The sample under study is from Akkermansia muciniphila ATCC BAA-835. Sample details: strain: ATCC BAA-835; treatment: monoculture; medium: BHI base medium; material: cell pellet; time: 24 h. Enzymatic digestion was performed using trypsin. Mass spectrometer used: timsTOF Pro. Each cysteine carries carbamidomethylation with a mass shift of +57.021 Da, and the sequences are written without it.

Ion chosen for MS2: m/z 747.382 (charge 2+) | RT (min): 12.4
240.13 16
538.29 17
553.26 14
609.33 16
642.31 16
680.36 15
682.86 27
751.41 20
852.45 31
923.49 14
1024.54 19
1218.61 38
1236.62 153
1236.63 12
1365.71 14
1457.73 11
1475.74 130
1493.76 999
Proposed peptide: EKPDTATAAAYLSR - confident
Mods: none | Formula: C64H104N18O23 | Explained intensity: 89% | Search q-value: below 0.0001 | Protein match: mannose-1-phosphate guanylyltransferase (Amuc_1192, B2URD2) | Taxon: Akkermansia muciniphila | Observed mass: 1492.749 Da | Order not fixed by the main ion series: P3-D4, Y11-R14
Marked peaks:
240.13 16 b2-H2O
538.29 17 y4
553.26 14 b5-H2O
609.33 16 y5
642.31 16 b6
680.36 15 y6
682.86 27 y13 2+
751.41 20 y7
852.45 31 y8
923.49 14 y9
1024.54 19 y10
1218.61 38 y12-H2O
1236.62 153 y12
1236.63 12 ?
1365.71 14 ?
1457.73 11 ?
1475.74 130 ?
1493.76 999 prec